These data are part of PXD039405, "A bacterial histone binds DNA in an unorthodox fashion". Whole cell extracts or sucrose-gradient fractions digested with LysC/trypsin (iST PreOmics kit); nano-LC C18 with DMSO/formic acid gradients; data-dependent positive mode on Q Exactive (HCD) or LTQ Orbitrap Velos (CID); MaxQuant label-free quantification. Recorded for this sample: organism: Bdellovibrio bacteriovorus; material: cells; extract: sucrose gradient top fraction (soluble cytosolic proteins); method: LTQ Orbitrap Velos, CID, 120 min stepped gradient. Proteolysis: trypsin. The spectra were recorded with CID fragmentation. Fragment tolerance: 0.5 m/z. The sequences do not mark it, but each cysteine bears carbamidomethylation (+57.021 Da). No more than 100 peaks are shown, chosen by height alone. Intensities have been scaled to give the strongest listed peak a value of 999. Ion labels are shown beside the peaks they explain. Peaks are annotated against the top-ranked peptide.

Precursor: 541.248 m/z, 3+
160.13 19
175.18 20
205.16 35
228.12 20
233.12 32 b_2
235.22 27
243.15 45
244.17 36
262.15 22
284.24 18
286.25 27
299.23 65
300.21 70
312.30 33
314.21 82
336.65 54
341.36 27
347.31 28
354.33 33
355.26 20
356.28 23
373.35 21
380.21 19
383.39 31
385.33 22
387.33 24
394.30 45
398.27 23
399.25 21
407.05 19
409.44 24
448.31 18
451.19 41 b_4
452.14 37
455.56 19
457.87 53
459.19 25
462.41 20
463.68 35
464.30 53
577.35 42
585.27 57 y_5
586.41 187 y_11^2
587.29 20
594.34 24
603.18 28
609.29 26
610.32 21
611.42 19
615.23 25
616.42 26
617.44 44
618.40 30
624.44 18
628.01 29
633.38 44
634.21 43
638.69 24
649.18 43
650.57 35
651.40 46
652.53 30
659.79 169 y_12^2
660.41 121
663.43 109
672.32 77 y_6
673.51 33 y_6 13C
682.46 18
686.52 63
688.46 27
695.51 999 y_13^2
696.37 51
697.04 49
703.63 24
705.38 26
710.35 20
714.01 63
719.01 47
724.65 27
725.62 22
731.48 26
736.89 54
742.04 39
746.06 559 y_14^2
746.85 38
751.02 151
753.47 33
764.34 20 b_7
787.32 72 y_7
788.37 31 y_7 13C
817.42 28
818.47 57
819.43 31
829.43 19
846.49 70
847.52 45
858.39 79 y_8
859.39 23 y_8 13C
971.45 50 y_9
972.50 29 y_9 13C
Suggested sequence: MTAM[Oxidation]SILADSDSAHR
Est. probability: 0.99
PTMs: oxidation on M4; Share of listed intensity explained: 44%; Bond coverage: 9 of 14; Source protein: Aminopeptidase N (pepN, Q6MK88); Order not fixed by the main ion series: S5-I6, D11-R15